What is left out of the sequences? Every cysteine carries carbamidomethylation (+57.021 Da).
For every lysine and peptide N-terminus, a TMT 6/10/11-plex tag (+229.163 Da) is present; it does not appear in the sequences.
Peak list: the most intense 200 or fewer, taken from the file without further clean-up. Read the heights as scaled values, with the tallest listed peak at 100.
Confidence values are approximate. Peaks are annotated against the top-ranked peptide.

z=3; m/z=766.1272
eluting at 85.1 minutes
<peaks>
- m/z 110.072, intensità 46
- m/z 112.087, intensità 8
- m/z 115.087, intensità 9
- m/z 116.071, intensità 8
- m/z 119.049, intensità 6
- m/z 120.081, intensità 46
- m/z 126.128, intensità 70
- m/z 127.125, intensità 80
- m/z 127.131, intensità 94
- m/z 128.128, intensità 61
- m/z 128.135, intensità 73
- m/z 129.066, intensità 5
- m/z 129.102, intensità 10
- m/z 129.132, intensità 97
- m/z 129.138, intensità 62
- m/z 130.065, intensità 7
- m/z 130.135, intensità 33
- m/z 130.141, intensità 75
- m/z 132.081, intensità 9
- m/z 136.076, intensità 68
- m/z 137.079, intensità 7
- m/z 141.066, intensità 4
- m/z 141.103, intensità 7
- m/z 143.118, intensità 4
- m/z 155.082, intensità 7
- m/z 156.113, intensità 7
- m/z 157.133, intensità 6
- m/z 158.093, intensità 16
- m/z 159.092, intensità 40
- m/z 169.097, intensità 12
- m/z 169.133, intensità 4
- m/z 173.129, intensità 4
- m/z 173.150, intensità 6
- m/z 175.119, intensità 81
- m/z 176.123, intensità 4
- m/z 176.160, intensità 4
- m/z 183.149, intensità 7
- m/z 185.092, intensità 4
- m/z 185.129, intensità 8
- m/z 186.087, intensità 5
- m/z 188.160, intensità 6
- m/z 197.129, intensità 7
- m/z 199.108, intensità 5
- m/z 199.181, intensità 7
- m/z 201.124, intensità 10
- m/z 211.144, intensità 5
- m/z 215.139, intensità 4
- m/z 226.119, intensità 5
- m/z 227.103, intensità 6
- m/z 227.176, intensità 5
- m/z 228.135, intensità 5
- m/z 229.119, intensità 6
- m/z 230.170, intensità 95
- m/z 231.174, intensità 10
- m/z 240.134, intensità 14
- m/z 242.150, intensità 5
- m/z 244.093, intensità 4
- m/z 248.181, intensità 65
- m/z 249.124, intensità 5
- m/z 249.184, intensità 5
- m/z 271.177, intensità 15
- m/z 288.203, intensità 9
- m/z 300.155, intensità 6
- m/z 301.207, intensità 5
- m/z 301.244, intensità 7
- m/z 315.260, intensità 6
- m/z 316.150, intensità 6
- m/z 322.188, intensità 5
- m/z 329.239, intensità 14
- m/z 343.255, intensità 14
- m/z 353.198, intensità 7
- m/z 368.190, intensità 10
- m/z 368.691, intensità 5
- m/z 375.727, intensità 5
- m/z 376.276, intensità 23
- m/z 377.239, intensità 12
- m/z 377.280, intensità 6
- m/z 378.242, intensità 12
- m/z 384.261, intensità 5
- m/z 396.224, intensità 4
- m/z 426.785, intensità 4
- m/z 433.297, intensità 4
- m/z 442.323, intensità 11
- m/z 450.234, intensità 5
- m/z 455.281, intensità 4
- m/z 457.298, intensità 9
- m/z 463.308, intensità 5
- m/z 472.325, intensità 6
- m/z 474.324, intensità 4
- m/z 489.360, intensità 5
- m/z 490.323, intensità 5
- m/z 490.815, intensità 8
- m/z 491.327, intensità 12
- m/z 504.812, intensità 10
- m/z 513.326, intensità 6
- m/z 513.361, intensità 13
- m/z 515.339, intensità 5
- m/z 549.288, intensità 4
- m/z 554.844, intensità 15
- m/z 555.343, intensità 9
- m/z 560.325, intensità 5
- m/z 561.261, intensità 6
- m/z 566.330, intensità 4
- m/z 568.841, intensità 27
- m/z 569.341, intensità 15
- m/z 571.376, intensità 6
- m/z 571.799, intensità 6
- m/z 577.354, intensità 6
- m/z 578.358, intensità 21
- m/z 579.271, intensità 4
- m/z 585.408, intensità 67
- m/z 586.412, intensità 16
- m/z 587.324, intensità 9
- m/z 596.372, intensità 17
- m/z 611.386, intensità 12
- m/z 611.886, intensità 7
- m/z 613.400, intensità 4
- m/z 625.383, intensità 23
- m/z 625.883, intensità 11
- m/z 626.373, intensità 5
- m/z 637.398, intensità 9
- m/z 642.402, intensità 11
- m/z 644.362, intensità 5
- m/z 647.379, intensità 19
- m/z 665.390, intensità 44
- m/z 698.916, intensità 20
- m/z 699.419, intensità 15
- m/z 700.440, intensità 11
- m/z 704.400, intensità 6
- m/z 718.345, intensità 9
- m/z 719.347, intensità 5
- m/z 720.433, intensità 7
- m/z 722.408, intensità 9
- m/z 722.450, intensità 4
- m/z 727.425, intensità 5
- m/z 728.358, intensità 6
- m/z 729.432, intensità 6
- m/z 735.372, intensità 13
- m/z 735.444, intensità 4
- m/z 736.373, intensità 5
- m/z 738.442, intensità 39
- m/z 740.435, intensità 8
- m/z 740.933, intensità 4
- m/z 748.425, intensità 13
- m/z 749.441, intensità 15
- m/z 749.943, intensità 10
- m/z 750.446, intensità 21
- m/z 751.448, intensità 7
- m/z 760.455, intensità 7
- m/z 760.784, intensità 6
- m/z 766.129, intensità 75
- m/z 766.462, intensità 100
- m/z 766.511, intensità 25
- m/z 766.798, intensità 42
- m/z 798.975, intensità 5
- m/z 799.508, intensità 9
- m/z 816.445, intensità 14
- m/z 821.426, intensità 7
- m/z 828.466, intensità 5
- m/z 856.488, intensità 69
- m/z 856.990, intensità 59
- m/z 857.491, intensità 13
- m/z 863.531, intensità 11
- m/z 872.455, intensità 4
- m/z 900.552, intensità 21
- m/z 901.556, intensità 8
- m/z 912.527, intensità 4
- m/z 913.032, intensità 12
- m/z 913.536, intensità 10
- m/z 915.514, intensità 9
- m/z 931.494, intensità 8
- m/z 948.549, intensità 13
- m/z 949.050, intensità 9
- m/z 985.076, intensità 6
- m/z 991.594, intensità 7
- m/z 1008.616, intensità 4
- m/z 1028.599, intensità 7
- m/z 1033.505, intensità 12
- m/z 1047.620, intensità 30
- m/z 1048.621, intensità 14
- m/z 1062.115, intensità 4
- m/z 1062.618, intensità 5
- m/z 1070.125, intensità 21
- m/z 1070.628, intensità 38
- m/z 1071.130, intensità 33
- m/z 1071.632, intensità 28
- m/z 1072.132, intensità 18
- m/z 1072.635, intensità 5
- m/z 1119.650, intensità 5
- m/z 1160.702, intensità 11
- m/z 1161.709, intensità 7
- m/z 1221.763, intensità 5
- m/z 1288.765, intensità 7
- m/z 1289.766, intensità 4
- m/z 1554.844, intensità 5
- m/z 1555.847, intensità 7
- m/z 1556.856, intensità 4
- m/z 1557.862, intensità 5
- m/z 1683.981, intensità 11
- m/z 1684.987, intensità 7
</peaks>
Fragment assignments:
175.119 → y1
288.203 → y2
472.325 → y4
585.408 → y5
700.440 → y6
799.508 → y7
900.552 → y8
1047.620 → y9
1160.702 → y10
1288.765 → y11
1683.981 → y15
329.239 → b1
457.298 → b2
613.400 → b3
1008.616 → b7
504.812 → b7++
568.841 → b8++
625.383 → b9++
698.916 → b10++
749.441 → b11++
798.975 → b12++
856.488 → b13++
913.032 → b14++
948.549 → b15++
158.093 → y1-NH3
271.177 → y2-NH3
384.261 → y3-NH3
596.372 → b3-NH3
750.446 → b5-NH3
375.727 → b5-NH3++
863.531 → b6-NH3
991.594 → b7-NH3
1119.650 → b8-NH3
560.325 → b8-NH3++
740.435 → b11-H2O++
301.244 → a1
760.455 → precursor-NH3+++
766.129 → precursor+++
300.155 → internal-DLA
316.150 → internal-TVD
396.224 → internal-PGLQ
112.087 → imm(R-NH3)
120.081 → imm(F)
230.170 → tag ion
126.128 → tag reporter
127.125 → tag reporter
127.131 → tag reporter
128.128 → tag reporter
128.135 → tag reporter
129.132 → tag reporter
129.138 → tag reporter
130.135 → tag reporter
130.141 → tag reporter
176.123 → y1 M+1
231.174 → tag ion M+1
569.341 → b8++ M+1
586.412 → y5 M+1
625.883 → b9++ M+1
699.419 → b10++ M+1
740.933 → b11-H2O++ M+1
749.943 → b11++ M+1
751.448 → b5-NH3 M+1
760.784 → precursor-NH3+++ M+1
766.462 → precursor+++ M+1
766.798 → precursor+++ M+2
856.990 → b13++ M+1
857.491 → b13++ M+2
901.556 → y8 M+1
913.536 → b14++ M+1
949.050 → b15++ M+1
1048.621 → y9 M+1
1161.709 → y10 M+1
1289.766 → y11 M+1
1684.987 → y15 M+1
Top hit: VQRPGLQQLFTVDLAILR (confidence 99%)
Molecular formula: C102[13C]4H179N28[15N]O27
Theoretical neutral mass: 2295.3630 Da
Order not fixed by the main ion series: P4-Q7

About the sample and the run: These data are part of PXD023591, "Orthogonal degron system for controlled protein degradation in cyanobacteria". The sample was obtained from Synechococcus elongatus PCC 7942 = FACHB-805. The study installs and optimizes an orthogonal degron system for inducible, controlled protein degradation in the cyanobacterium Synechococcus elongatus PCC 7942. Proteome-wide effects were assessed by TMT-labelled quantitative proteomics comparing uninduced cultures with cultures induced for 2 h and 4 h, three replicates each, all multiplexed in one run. The sample: strain: PCC 7942; method: TMT labelling, nanoLC-MS/MS Q Exactive HF-X, HCD DDA; mixed conditions: uninduced, 2 h induced, 4 h induced degron system (3 replicates each). The proteins were cleaved with trypsin.